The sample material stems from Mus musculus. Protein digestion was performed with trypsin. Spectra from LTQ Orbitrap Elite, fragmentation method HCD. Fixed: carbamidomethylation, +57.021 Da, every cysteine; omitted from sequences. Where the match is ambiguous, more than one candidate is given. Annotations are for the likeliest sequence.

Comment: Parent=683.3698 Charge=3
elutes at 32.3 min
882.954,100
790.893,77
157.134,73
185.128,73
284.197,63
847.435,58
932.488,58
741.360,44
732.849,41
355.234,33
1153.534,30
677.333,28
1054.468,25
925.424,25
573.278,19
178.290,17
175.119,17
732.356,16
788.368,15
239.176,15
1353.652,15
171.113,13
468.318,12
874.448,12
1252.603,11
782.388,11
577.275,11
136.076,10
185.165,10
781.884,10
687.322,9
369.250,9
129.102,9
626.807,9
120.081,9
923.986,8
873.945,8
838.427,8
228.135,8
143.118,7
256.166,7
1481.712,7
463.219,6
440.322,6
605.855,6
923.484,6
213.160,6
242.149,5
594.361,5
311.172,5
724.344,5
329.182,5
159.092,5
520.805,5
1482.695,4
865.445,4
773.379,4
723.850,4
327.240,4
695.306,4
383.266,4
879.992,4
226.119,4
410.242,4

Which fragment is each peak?
int(VA-CO) 143.118, a2 157.134, imm. W 159.092, int(VA) 171.113, y1 175.119, b2 185.128, int(LV-CO) 185.165, int(LV) 213.160, int(VQ) 228.135, b3 284.197, int(VQT-H2O) 311.172, a4 327.240, int(VQT) 329.182, b4 355.234, int(VALV) 383.266, a5 440.322, y7²⁺ 463.219, b5 468.318, y4 573.278, y9²⁺ 577.275, y10²⁺ 626.807, y11²⁺ 677.333, y5 687.322, y12-H2O²⁺ 732.356, y12-NH3²⁺ 732.849, y12²⁺ 741.360, y13-H2O²⁺ 781.884, y13-NH3²⁺ 782.388, y6 788.368, y13²⁺ 790.893, y14-H2O²⁺ 838.427, y14²⁺ 847.435, y15-H2O²⁺ 873.945, y15-NH3²⁺ 874.448, y15²⁺ 882.954, y16-H2O²⁺ 923.484, y16-H2O²⁺ 13C 923.986, y7 925.424, y16²⁺ 932.488, y8 1054.468, y9 1153.534, y10 1252.603, y11 1353.652, y12 1481.712

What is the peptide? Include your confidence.
ALVALVQTVVEHTNPWDR
Assignment confidence: confident
Alternative assignments: none